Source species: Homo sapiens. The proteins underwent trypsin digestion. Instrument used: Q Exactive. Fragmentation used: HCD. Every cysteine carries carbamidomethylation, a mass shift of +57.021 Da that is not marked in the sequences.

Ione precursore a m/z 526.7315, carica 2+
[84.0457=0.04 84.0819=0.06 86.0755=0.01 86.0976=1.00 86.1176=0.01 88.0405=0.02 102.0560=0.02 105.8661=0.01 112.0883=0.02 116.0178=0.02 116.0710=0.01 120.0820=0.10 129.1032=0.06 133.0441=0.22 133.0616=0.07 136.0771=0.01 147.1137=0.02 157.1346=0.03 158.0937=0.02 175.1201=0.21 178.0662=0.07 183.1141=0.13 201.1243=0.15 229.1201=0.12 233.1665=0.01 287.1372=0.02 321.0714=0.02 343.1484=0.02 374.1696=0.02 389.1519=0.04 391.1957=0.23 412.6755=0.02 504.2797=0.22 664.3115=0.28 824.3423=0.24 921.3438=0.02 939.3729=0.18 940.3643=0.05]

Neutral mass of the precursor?
First m/z − 1.00728, then × 2: 1051.448 Da.

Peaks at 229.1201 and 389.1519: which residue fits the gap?
The gap is 160.0318, which matches cysteine (C) with carbamidomethylation, residue mass 160.0306.

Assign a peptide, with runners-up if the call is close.
1) LDCCLSER: confident

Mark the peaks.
{"immonium L/I": 86.0976, "y5": 664.3115, "y6": 824.3423, "y3": 391.1957, "immonium C(cam)": 133.0441, "y4": 504.2797, "y1": 175.1201, "y7": 939.3729, "a2": 201.1243, "b2": 229.1201, "immonium E-H2O": 84.0457, "b3": 389.1519, "immonium D": 88.0405, "y3-NH3": 374.1696, "int(CC)": 321.0714, "y6++": 412.6755, "immonium R-NH3": 112.0883, "y2-NH3": 287.1372, "immonium E": 102.0560, "y1-NH3": 158.0937}